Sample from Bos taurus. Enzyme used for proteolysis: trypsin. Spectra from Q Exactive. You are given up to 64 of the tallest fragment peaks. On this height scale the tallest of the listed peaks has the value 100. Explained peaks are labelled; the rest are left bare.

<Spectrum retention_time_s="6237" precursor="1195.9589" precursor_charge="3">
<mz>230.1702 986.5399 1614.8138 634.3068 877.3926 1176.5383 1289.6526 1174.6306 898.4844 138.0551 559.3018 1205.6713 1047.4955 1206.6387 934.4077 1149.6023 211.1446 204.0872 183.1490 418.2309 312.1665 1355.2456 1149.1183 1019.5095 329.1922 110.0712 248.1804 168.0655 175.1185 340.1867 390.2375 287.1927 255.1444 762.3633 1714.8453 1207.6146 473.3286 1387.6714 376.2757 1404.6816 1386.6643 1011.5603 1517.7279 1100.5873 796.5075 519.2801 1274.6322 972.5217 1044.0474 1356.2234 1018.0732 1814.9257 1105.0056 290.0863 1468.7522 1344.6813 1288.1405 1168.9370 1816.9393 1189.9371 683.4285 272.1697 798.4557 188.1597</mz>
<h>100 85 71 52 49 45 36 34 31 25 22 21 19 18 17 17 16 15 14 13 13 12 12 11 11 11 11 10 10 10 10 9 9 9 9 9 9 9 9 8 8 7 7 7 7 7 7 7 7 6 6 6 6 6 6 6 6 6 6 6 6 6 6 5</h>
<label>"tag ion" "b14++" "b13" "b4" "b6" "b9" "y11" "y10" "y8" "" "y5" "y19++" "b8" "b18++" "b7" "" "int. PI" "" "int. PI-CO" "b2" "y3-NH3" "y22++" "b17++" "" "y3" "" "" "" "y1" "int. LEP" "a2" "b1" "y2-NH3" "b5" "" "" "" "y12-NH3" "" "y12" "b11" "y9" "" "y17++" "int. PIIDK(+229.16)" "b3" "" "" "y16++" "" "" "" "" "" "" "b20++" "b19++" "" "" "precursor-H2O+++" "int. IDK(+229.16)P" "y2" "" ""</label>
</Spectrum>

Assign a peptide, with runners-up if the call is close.
1) (+229.16)-GMTDQDGLEPIIDK(+229.16)PLDDYLPLEMVGPR, confident

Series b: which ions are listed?
b1, b2, b3, b4, b5, b6, b7, b8, b9, b11, b13, b14, b17, b18, b19 and b20.